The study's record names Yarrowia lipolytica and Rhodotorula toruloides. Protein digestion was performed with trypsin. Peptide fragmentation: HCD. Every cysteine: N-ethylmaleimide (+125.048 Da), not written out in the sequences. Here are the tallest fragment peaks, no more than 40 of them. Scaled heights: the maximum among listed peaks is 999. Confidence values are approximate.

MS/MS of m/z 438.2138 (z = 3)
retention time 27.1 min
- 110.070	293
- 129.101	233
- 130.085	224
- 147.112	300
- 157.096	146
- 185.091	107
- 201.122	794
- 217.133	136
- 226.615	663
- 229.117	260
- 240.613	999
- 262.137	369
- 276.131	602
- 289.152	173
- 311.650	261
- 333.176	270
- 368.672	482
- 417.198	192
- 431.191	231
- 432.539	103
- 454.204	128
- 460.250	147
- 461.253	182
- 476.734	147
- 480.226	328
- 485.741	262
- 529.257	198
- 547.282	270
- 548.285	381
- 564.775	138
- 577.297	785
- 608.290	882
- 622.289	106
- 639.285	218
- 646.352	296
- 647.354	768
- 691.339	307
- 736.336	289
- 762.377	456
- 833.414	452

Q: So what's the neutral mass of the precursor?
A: It comes to 1311.620 Da, via (m/z − 1.00728) × 3.

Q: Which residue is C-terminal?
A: K, lysine.

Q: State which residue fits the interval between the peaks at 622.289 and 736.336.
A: Gap of 114.047 observed, consistent with residue mass 114.043 for asparagine (N).

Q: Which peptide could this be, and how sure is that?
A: PSASHAANPFADK
ID confidence: 0.99

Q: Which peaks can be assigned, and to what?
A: immonium H = 110.070; y1-H2O = 129.101; y1-NH3 = 130.085; y1 = 147.112; a2 = 157.096; b2 = 185.091; b5++ = 240.613; y2 = 262.137; b6++ = 276.131; y5++ = 289.152; b7++ = 311.650; y3 = 333.176; b8++ = 368.672; b9++ = 417.198; int PFAD = 431.191; precursor-NH3+++ = 432.539; y9-H2O++ = 476.734; y9++ = 485.741; y10++ = 529.257; y11++ = 564.775; y5 = 577.297; y12++ = 608.290; b7 = 622.289; y6 = 691.339; b8 = 736.336; y7 = 762.377; y8 = 833.414

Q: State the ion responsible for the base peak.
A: Ion: b5++. m/z: 240.613. Corresponds to the first 5 residues (PSASH), charge 2+.

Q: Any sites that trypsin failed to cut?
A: Missed sites: 0.